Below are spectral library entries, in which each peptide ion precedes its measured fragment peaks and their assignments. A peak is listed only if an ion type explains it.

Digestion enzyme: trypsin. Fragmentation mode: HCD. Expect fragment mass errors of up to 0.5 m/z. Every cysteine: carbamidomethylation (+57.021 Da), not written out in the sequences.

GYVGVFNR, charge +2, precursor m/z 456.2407
120.16 | 100 Imm-F
136.13 | 298 Imm-Y
157.11 | 68 y1-H2O
175.22 | 83 y1
193.16 | 613 a2
221.15 | 216 b2
272.28 | 83 y2-NH3
289.22 | 73 y2
320.24 | 67 b3
419.27 | 90 y3-NH3
436.34 | 178 y3
535.39 | 135 y4
575.37 | 51 y5-NH3
592.43 | 999 y5
593.35 | 157 y5 13C
674.53 | 74 y6-NH3
691.51 | 410 y6
692.55 | 66 y6 13C
Confidence in the match: high